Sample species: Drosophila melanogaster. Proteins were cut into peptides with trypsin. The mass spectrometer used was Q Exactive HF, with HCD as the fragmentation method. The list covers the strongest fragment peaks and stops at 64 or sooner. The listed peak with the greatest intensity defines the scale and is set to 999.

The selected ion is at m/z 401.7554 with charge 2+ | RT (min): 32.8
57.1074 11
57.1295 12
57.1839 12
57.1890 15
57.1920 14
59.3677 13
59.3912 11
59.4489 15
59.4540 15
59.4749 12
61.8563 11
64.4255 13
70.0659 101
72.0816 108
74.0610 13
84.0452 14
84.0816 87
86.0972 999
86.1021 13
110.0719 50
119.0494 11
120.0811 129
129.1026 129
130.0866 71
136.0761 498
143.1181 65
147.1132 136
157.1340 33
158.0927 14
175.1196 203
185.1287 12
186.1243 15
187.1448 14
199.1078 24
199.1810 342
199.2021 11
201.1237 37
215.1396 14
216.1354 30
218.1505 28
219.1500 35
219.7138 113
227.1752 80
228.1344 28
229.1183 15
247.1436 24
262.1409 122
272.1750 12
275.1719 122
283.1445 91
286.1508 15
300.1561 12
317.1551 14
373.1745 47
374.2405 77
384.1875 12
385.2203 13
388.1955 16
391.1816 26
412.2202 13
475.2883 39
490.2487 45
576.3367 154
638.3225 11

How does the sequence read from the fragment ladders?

At charge 2+, a precursor m/z of 401.7554 gives a neutral mass of 801.496 Da.

Series: y; read from: C-terminus; start: water plus a proton (19.018):
y1 147.1132: +128.0954 = K
y2 218.1505: +71.0373 = A
y3 275.1719: +57.0214 = G
y4 374.2405: +99.0686 = V
y5 475.2883: +101.0478 = T
y6 576.3367: +101.0484 = T
Delta (MH+ - last y): 226.17 = a mass that would fit L/I + L/I

Partial sequence: [gap 226.17]TTVGAK.

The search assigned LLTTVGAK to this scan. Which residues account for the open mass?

The gap of 226.17 is LL, calculated 226.168.
Whole peptide: calculated 801.496 Da, measured 801.496.

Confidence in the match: 99%
Fragment annotation: 86.0972 immonium L/I | 199.1810 a2 | 576.3367 y6 | 147.1132 y1 | 129.1026 y1-H2O | 275.1719 y3 | 72.0816 immonium V | 84.0816 immonium K-NH3 | 227.1752 b2 | 374.2405 y4 | 130.0866 y1-NH3 | 475.2883 y5 | 201.1237 y2-NH3 | 218.1505 y2 | 228.1344 VGA internal | 187.1448 LT-CO internal | 215.1396 LT internal | 74.0610 immonium T